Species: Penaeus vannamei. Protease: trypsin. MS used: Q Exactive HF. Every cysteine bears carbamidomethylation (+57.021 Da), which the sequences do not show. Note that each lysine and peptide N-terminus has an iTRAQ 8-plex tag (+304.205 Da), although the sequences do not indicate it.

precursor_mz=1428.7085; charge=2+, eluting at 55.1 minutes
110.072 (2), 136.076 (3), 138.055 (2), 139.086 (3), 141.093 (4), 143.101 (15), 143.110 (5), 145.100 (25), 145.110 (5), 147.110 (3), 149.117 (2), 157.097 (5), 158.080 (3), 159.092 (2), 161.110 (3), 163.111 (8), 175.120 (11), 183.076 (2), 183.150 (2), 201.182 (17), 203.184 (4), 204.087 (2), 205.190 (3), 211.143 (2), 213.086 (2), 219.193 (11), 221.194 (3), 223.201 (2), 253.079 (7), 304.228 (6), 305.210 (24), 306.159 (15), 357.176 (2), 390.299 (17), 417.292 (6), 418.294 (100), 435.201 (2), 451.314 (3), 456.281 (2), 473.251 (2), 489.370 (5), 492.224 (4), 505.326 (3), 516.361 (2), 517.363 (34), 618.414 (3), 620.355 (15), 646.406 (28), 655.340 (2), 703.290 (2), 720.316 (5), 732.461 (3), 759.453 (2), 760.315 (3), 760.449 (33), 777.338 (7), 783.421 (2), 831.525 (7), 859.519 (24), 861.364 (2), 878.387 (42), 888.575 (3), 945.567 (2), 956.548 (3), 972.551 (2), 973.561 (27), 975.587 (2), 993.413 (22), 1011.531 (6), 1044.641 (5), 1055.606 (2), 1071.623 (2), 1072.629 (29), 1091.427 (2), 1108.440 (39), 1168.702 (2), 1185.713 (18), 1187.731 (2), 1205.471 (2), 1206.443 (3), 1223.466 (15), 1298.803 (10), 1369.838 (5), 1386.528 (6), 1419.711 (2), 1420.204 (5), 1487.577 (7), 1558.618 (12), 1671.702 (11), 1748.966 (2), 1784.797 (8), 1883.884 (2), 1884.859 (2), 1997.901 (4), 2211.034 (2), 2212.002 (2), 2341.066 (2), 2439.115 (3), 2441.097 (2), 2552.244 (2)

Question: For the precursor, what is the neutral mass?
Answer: From (m/z − 1.00728) × 2 we get 2855.402 Da.

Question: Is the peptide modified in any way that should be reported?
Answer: Yes, the peptide is modified: deamidation on N13.

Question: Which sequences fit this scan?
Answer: IVENVNVIIATYN[+0.9840]DDTGPMGEMR (99%)

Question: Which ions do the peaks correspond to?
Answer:
136.08	immonium Y
175.12	y1
306.16	y2
390.30	a1
418.29	b1
435.20	y3
489.37	a2
492.22	y4
517.36	b2
618.41	a3
646.41	b3
703.29	y6-NH3
720.32	y6
760.32	y7-NH3
760.45	b4
777.34	y7
831.53	a5
859.52	b5
861.36	y8-NH3
878.39	y8
945.57	a6
973.56	b6
993.41	y9
1044.64	a7
1055.61	b7-NH3
1072.63	b7
1108.44	y10
1185.71	b8
1206.44	y11-NH3
1223.47	y11
1298.80	b9
1369.84	b10
1386.53	y12
1419.71	precursor-H2O 2+
1420.20	precursor-NH3 2+
1487.58	y13
1558.62	y14
1671.70	y15
1748.97	b13
1784.80	y16
1997.90	y18
2439.12	y22

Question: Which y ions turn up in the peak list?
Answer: y1, y2, y3, y4, y6, y7, y8, y9, y10, y11, y12, y13, y14, y15, y16, y18 and y22.

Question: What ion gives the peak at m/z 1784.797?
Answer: Assignment for m/z 1784.797: y16, i.e. the last 16 residues (IIATYNDDTGPMGEMR), charge 1+.